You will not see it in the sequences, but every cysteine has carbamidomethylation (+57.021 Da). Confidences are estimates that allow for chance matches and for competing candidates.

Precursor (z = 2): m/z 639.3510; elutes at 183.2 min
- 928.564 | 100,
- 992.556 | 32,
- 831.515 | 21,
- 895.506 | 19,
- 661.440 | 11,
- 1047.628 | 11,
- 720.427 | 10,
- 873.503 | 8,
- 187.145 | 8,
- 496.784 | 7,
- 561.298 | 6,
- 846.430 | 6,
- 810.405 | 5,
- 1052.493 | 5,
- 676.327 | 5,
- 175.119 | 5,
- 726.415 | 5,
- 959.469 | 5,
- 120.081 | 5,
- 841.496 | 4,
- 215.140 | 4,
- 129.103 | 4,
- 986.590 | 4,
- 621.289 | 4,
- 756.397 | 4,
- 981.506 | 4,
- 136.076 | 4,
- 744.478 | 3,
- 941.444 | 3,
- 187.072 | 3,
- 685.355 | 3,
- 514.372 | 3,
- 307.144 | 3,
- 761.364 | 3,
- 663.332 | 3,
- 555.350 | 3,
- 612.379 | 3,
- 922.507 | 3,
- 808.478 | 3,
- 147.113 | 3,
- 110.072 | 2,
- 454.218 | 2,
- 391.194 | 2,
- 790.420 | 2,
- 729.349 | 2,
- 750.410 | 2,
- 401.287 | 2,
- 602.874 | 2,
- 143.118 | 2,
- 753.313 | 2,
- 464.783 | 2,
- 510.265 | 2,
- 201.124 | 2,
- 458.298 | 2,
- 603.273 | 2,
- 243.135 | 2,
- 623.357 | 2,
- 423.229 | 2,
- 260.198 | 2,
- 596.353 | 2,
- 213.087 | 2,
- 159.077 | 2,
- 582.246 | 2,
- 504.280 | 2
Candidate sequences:
* DAVPSM(ox)FLLIR [almost certain, 99%]
Theoretical neutral mass: 1276.6849 Da | Error: +2.0 ppm | Matched intensity: 55% | Backbone bonds with an ion: 8 of 10 | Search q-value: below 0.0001 | Observed mass: 1276.687 Da | Order taken from the database: D1-A2
Ions assigned: 120.08 (immonium F), 159.08 (a2+), 175.12 (y1+), 187.07 (b2+), 401.29 (y3+), 464.78 (y8-CH4SO++), 496.78 (y8++), 514.37 (y4+), 661.44 (y5+), 744.48 (y6-CH4SO+), 808.48 (y6+), 831.52 (y7-CH4SO+), 895.51 (y7+), 928.56 (y8-CH4SO+), 992.56 (y8+)

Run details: The study covers Homo sapiens and Toxoplasma gondii RH. Sample details: strain: RH AP2XII-1 mAID / AP2XI-2 mAID; material: infected human foreskin fibroblast cells; genotype: AP2XII-1 and AP2XI-2 conditional double knockdown (auxin-inducible degron); treatment: indole-3-acetic acid (AP2 depletion); time: 48 h; medium: DMEM with 10% fetal bovine serum. Enzymatic digestion was performed using trypsin. Spectra were acquired on Q Exactive HF.